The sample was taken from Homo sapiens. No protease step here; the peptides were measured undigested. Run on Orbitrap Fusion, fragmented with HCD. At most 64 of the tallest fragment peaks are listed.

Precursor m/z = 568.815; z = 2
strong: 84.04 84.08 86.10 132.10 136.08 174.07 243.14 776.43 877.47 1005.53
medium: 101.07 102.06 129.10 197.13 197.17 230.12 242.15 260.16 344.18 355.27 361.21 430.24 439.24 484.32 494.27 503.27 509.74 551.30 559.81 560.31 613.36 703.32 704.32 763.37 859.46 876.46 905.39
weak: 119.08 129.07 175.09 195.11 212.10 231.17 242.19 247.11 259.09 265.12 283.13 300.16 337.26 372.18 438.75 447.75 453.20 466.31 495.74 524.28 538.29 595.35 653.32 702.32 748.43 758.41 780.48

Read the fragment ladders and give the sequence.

With m/z 568.815 and charge 2+, the precursor has a neutral mass of 1135.615 Da.

y ions in order from the C-terminus, measured from water plus a proton (19.018):
y1 132.10: +113.08 = L/I
y2 260.16: +128.06 = Q
y3 361.21: +101.05 = T
y4 524.28: +163.07 = Y
y5 653.32: +129.04 = E
From the final y ion to the full peptide (MH+): 483.30 = an unresolved gap

b series, read from the N-terminus, beginning at a proton (1.007):
b2 242.19: +241.18 = a gap consistent with K + L/I
b3 355.27: +113.08 = L/I
b4 484.32: +129.05 = E
b5 613.36: +129.04 = E
b6 776.43: +163.07 = Y
b7 877.47: +101.04 = T
b8 1005.53: +128.06 = Q
Subtract the last b ion from the whole peptide (MH+, less water): 113.08 = L/I

So far the sequence reads [241.18 Da]LEEYTQL, with masses in place of the unread parts. Read L as L or I.

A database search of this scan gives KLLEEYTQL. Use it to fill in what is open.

241.18 = KL (calculated 241.179)
Calculated mass 1135.612 Da; observed 1135.615 Da.

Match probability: 0.99
Labelled peaks: {"84.04": "imm(E-H2O)", "84.08": "imm(K-NH3)", "86.10": "imm(L/I)", "101.07": "imm(Q)", "102.06": "imm(E)", "132.10": "y1", "136.08": "imm(Y)", "212.10": "internal TQ-H2O", "230.12": "internal TQ", "242.15": "y2-H2O", "242.19": "b2", "243.14": "y2-NH3", "247.11": "internal YT-H2O", "259.09": "internal EE", "260.16": "y2", "265.12": "internal YT", "337.26": "b3-H2O", "344.18": "y3-NH3", "355.27": "b3", "361.21": "y3", "372.18": "internal LEE", "430.24": "b7-H2O++", "439.24": "b7++", "466.31": "b4-H2O", "484.32": "b4", "494.27": "b8-H2O++", "503.27": "b8++", "524.28": "y4", "559.81": "precursor-H2O++", "560.31": "precursor-NH3++", "595.35": "b5-H2O", "613.36": "b5", "653.32": "y5", "748.43": "a6", "758.41": "b6-H2O", "776.43": "b6", "859.46": "b7-H2O", "877.47": "b7", "1005.53": "b8"}